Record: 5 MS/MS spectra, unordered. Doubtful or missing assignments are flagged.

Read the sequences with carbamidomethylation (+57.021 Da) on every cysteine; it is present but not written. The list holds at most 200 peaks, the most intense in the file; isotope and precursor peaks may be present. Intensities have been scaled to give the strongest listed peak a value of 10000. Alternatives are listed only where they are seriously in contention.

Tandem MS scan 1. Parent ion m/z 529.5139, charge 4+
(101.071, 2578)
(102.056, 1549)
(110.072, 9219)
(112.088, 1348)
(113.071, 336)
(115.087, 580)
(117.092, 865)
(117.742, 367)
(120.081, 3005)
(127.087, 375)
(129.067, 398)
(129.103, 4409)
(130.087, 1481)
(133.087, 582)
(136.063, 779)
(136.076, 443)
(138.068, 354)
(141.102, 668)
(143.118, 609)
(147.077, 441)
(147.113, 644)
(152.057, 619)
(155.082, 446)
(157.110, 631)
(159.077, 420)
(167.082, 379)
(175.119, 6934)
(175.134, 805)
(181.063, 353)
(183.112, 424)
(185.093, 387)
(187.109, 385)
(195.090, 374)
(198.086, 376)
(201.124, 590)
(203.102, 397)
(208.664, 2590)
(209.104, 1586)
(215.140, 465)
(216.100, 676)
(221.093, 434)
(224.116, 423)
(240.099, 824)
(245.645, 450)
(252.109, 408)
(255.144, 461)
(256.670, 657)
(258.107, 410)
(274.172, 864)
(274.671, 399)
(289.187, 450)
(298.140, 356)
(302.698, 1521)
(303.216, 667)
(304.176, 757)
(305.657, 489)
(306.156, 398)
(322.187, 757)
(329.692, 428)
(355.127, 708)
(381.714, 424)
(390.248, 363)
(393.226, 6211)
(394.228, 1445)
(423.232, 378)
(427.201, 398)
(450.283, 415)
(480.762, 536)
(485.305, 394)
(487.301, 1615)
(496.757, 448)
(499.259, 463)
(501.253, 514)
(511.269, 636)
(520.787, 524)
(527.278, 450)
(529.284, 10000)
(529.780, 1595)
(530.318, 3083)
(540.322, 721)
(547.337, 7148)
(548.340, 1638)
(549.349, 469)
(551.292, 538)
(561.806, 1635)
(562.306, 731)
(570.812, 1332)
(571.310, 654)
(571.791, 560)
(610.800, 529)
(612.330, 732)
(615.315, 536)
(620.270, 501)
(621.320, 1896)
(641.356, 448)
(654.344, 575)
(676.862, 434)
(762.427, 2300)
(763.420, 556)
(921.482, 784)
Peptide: no reliable match

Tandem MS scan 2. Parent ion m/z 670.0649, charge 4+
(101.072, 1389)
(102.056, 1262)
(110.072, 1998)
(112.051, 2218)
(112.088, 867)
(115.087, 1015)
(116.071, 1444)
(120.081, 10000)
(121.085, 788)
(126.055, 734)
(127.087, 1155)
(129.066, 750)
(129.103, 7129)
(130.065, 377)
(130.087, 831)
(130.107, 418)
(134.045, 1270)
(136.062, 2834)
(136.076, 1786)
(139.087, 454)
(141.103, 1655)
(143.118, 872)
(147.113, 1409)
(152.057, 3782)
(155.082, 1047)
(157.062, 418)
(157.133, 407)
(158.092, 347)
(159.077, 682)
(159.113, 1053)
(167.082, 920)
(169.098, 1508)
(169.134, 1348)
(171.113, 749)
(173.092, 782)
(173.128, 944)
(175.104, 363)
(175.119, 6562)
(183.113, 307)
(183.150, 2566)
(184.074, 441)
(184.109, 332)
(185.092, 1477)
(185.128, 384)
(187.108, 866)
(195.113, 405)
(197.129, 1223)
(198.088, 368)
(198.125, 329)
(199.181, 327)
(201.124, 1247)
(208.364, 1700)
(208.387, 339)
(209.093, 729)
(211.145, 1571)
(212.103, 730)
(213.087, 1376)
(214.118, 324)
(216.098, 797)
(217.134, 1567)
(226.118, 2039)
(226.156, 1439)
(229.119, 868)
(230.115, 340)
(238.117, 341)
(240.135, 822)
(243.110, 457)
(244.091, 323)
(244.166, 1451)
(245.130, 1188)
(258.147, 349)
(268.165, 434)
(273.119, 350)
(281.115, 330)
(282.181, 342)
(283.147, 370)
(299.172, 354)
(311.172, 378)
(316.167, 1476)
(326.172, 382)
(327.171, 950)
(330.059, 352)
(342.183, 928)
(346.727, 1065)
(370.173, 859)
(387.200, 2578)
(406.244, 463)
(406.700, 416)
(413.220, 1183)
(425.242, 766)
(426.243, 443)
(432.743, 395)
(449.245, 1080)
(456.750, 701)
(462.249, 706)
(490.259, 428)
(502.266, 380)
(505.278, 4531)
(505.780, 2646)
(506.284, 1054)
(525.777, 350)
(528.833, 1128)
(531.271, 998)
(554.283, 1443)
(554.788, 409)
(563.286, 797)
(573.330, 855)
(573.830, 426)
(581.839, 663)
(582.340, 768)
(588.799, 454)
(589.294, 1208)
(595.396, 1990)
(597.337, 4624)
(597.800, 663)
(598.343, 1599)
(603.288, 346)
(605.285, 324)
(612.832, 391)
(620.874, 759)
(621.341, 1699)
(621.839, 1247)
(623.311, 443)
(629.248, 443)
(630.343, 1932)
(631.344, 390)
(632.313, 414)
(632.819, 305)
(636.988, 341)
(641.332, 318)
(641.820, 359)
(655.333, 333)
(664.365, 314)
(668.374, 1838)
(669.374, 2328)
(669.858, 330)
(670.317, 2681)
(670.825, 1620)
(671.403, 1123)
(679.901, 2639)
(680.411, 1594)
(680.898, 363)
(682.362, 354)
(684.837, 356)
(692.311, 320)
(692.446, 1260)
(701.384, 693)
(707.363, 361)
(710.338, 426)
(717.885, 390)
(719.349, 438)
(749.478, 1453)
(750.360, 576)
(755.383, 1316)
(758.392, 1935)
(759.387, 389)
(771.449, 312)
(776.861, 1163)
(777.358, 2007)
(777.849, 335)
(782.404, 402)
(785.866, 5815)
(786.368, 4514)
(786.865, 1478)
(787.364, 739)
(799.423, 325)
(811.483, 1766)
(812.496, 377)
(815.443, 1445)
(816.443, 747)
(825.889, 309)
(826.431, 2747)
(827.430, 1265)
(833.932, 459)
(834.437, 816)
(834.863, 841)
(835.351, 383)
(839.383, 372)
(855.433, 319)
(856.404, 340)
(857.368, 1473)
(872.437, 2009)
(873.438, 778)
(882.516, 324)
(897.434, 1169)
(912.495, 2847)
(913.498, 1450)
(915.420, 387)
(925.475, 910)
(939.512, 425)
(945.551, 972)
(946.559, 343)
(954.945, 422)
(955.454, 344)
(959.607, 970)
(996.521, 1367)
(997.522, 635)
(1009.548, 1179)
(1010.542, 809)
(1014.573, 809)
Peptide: unassigned

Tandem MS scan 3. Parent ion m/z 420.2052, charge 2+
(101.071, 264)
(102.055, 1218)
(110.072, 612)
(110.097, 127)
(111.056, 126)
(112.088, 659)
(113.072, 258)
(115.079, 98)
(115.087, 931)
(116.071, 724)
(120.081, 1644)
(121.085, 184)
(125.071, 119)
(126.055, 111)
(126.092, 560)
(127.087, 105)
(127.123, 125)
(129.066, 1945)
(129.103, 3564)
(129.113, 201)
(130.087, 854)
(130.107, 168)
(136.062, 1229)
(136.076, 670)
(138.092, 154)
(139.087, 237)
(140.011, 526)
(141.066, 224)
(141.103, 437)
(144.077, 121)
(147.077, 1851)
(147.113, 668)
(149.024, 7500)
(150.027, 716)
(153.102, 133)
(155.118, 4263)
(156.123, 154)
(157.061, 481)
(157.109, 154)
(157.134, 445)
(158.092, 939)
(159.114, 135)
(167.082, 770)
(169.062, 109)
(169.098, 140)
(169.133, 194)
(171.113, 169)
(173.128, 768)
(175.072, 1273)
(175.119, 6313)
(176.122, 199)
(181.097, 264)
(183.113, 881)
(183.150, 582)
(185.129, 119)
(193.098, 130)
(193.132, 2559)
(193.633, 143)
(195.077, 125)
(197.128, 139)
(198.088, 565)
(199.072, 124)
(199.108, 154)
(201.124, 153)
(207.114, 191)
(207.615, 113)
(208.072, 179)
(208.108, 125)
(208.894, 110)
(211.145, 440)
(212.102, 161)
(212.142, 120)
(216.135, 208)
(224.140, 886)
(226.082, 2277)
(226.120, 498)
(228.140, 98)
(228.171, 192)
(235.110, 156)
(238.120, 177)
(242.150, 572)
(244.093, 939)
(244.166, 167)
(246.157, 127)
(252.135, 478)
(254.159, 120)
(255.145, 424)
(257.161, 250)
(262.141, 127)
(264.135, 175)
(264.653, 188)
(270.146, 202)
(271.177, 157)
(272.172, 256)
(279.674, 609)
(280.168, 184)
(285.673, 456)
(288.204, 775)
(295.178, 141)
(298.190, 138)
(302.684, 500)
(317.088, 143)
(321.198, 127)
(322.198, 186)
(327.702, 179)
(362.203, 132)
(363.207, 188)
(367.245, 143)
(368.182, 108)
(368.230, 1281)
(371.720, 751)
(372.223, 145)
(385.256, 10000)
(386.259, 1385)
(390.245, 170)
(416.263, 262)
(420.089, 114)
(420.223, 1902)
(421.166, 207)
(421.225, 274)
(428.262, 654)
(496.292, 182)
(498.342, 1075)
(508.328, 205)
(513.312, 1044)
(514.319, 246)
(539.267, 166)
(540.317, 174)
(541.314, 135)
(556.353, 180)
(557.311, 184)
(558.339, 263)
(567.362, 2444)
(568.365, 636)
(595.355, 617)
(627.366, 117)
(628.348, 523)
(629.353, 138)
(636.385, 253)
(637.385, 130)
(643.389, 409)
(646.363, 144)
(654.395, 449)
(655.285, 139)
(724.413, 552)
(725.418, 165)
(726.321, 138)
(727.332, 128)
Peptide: SSS[Phospho]IPLR
Probability: 98%
Chemical formula: C32H59N10O14P
Calculated monoisotopic mass: 838.3950 Da
Order not shown by the fragments: none
What each peak is: 175.119 = y1 +R, 288.204 = y2 +L, 385.256 = y3 +P, 498.342 = y4 +I, 175.072 = b2 +SS, 157.109 = y1-18, 158.092 = y1-17, 271.177 = y2-17, 367.245 = y3-18, 368.230 = y3-17, 567.362 = y5-98, 654.395 = y6-98, 327.702 = y6-98(2+), 157.061 = b2-18, 244.093 = b3-98, 147.077 = a2, 112.088 = Imm-R-17, 129.113 = Imm-R, 176.122 = y1 isotope, 386.259 = y3 isotope, 568.365 = y5-98 isotope

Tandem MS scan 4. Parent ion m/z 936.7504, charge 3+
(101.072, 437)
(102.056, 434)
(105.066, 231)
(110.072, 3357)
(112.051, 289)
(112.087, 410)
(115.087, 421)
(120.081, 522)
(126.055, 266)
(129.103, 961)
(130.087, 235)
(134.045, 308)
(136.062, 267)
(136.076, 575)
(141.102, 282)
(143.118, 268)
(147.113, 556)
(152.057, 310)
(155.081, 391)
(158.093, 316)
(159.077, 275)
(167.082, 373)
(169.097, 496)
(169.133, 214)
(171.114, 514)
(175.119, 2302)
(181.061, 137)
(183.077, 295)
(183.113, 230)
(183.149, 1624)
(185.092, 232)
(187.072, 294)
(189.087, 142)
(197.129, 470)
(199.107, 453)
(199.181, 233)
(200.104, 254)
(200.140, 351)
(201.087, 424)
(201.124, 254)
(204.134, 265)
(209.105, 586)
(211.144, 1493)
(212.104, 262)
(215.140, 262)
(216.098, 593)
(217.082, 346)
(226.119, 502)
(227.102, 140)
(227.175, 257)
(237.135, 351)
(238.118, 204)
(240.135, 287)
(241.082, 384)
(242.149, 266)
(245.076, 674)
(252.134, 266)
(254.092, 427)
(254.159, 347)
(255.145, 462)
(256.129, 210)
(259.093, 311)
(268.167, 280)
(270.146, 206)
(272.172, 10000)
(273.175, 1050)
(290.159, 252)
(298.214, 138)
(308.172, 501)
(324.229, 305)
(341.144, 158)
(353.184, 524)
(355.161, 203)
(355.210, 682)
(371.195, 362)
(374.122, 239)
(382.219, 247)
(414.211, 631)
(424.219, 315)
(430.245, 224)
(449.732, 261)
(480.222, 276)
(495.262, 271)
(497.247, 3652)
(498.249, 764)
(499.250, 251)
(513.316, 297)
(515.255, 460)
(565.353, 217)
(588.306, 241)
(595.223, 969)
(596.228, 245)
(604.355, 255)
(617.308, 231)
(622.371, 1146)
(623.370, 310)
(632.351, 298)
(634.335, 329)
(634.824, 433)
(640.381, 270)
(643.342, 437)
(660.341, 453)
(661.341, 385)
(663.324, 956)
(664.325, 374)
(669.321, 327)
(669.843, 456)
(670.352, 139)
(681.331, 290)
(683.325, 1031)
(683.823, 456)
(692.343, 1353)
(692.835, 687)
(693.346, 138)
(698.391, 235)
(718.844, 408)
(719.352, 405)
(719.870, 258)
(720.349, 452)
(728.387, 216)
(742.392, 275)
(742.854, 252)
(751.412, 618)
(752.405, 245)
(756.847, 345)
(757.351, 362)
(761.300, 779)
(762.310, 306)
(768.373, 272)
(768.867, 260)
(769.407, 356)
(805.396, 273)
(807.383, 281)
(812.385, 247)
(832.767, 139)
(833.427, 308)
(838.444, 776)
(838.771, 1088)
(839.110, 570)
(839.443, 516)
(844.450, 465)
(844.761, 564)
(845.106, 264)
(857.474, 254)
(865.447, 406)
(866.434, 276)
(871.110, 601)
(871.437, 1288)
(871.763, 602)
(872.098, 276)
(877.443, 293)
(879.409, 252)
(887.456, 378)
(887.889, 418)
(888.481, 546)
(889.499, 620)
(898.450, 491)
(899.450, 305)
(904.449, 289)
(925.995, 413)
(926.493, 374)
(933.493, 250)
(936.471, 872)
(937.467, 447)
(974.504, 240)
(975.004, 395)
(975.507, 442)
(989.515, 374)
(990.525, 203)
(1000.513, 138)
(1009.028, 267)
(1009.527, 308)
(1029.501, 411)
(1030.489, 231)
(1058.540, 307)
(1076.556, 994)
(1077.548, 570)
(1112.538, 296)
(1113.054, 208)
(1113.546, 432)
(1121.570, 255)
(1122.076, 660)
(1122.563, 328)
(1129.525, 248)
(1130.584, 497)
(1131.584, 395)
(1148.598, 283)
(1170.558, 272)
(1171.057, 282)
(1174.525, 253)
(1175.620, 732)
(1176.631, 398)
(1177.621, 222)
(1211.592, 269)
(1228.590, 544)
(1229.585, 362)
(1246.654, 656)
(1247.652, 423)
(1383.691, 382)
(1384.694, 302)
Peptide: not identified

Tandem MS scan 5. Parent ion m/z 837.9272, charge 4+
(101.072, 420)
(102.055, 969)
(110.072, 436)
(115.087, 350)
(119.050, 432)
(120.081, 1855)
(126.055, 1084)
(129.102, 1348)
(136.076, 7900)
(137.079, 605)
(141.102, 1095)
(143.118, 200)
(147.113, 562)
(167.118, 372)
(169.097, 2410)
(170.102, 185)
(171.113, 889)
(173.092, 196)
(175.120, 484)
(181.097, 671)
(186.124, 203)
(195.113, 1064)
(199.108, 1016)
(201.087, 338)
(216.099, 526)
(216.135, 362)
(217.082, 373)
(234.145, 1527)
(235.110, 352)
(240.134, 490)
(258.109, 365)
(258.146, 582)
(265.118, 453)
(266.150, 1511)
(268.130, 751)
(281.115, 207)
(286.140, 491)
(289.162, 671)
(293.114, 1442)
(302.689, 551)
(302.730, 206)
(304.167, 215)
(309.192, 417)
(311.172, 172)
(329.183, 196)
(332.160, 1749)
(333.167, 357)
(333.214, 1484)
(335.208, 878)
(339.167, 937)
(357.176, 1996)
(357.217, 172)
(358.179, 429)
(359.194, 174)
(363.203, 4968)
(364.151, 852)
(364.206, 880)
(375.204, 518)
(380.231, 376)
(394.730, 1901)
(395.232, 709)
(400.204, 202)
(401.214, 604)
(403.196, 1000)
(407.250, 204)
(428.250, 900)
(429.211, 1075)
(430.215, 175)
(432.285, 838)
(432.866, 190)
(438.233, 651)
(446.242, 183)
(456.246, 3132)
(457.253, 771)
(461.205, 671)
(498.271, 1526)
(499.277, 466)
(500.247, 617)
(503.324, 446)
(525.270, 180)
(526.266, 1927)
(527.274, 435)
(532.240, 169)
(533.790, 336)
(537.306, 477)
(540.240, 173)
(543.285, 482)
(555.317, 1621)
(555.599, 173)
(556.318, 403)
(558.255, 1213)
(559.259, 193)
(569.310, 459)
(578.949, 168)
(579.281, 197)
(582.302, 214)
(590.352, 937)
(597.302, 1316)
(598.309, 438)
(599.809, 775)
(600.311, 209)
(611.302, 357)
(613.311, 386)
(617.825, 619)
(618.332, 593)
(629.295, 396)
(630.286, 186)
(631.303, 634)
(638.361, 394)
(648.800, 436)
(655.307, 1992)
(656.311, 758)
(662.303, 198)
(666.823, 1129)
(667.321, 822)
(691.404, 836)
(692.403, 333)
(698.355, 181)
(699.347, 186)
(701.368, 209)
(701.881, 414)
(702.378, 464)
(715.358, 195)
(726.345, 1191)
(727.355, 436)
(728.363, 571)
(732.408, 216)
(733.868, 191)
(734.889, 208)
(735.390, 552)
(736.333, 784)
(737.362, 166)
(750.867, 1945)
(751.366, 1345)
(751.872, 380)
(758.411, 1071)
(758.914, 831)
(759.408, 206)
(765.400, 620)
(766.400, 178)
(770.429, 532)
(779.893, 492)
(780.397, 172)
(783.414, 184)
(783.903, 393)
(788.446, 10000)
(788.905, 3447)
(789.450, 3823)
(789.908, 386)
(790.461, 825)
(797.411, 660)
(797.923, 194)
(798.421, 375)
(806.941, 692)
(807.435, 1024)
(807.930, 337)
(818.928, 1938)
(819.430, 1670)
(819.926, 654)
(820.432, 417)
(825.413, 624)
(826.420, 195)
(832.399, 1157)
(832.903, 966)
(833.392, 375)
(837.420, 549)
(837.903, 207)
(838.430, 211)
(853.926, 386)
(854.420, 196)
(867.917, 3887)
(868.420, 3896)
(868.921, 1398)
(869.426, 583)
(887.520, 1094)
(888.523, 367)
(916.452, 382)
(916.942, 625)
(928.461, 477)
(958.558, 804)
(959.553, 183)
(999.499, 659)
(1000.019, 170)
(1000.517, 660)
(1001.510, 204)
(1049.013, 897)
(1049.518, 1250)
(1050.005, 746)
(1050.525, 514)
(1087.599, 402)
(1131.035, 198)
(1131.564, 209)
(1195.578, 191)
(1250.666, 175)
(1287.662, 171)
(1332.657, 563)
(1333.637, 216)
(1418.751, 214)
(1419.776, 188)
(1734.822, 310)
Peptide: not identified

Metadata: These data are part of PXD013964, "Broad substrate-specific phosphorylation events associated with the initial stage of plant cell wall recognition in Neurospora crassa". The sample analysed here came from Neurospora crassa. Mass spectrometer: Q Exactive.